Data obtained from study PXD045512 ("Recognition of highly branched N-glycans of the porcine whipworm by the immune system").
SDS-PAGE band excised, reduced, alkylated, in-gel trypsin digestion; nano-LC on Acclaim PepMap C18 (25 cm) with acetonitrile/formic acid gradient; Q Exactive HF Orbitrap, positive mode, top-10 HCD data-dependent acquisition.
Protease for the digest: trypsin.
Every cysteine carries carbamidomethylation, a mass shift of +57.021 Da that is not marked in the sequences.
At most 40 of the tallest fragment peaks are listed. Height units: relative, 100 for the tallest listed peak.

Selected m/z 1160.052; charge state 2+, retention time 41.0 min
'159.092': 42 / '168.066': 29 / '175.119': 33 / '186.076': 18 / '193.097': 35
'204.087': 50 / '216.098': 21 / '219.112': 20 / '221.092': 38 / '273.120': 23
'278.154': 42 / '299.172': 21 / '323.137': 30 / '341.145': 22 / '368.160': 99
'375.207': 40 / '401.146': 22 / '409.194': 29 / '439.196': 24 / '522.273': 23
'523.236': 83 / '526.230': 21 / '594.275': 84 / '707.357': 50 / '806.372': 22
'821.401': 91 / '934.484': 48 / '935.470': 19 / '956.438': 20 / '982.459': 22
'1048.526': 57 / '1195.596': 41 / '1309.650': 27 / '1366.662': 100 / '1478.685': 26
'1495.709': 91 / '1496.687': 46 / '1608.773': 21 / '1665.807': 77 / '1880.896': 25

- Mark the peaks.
  193.097 a2
216.098 int(SQ)
219.112 int(FA)
221.092 b2
273.120 int(SQG)
278.154 y2
299.172 int(QGI)
368.160 b3
409.194 y3
439.196 b4
523.236 y4
526.230 b5
594.275 y5
707.357 y6
821.401 y7
934.484 y8
1048.526 y9
1195.596 y10
1309.650 y11
1366.662 y12
1478.685 y13-NH3
1495.709 y13
1608.773 y14
1665.807 y15
1880.896 y17

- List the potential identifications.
  GYFASQGIEGNFNLNLANMMK
Confidence: very strong, 99%